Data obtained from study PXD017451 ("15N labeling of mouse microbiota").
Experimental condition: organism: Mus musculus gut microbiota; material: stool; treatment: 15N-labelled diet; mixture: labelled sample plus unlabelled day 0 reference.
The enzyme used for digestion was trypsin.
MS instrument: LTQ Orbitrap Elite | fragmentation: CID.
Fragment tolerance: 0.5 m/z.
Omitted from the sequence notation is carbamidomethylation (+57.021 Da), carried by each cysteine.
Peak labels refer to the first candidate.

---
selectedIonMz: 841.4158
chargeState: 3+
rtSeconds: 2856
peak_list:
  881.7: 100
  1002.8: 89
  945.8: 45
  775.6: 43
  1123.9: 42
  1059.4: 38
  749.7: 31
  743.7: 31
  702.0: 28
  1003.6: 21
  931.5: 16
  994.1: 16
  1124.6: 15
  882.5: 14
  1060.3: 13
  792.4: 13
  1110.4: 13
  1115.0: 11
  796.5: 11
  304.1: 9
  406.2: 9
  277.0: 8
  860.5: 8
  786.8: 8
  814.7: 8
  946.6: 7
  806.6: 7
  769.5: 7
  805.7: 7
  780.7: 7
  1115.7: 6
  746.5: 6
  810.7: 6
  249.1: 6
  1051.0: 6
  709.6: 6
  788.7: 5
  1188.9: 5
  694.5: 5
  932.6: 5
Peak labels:
304.1  y2 +ER
746.5  y6
931.5  y8 +GQ
702.0  y12^2+
775.6  y13^2+ +F
881.7  y15^2+ +VL
945.8  y16^2+ +K
1002.8  y17^2+ +N
1059.4  y18^2+ +I
1123.9  y19^2+ +E
749.7  y19^3+
792.4  y20^3+ +E
277.0  b2 +FE
406.2  b3 +E
860.5  b7
796.5  b13^2+
1110.4  b19^2+
249.1  a2
1115.0  y19-H2O^2+ or y19-NH3^2+
932.6  y8 M+1
First choice: FEEINKVLFGREEGQQQGEER [99%]
Chemical formula: C108H168N32O38
Calculated monoisotopic mass: 2521.2197 Da
Precursor mass error: +2.3 ppm
Bonds covered: 12 of 20
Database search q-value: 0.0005
Measured neutral mass: 2521.226 Da